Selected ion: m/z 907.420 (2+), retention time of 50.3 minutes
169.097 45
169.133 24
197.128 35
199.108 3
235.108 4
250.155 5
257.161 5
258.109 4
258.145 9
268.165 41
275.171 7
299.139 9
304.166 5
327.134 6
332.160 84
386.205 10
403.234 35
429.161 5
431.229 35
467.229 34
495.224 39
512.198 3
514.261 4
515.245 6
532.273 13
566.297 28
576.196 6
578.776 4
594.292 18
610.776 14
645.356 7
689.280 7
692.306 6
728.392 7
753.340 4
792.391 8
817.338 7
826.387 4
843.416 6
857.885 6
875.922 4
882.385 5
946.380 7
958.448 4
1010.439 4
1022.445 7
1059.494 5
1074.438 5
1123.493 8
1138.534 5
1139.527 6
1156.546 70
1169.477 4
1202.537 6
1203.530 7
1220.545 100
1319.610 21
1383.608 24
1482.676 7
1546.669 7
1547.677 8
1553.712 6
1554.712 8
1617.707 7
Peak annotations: 169.10 [internal PA], 169.13 [a2], 197.13 [b2], 199.11 [internal PT], 235.11 [internal AY], 250.16 [b3-H2O], 257.16 [y2-H2O], 258.11 [internal QE], 258.15 [y2-NH3], 268.17 [b3], 275.17 [y2], 299.14 [internal YY-CO], 327.13 [internal YY], 332.16 [internal PAY], 386.21 [y3-H2O], 403.23 [a4], 429.16 [internal PTDD], 431.23 [b4], 495.22 [internal PAYY], 514.26 [y4-H2O], 515.25 [y4-NH3], 532.27 [y4], 566.30 [a5], 576.20 [internal PTDDM[Oxidation]], 578.78 [y10-CH4SO^2], 594.29 [b5], 610.78 [y10^2], 645.36 [y5], 689.28 [internal PTDDM[Oxidation]I], 692.31 [y11^2], 728.39 [y6-CH4SO], 792.39 [b7], 843.42 [y7-CH4SO], 857.89 [y14^2], 958.45 [y8-CH4SO], 1022.45 [b9], 1059.49 [y9-CH4SO], 1123.49 [y9], 1156.55 [y10-CH4SO], 1169.48 [b10], 1202.54 [y10-H2O], 1203.53 [y10-H2O iso1], 1220.55 [y10], 1319.61 [y11-CH4SO], 1383.61 [y11], 1482.68 [y12-CH4SO], 1546.67 [y12], 1547.68 [y12 iso1], 1553.71 [y13-CH4SO], 1554.71 [y13-CH4SO iso1], 1617.71 [y13]
Top hit: VPAYYPTDDM[Oxidation]IQEQK (99%)
Modified residues: oxidation on M10 | Elemental formula: C80H120N18O28S | Theoretical neutral mass: 1812.8240 Da | Matched intensity: 90% | Bonds covered: 11 of 14 | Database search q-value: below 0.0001 | Stretches of unproven order: Q12-E13, Q14-K15

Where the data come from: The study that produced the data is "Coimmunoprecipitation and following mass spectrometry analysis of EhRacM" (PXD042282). In terms of species, the sample is from Entamoeba histolytica HM-1:IMSS. Experimental condition: strain: HM-1:IMSS; material: trophozoites; genotype: HA-EhRacM overexpression; treatment: DSP crosslinking; medium: BIS medium; extract: anti-HA co-immunoprecipitation eluate. Enzymatic digestion was performed using trypsin. Analysis was carried out on Orbitrap Fusion Lumos.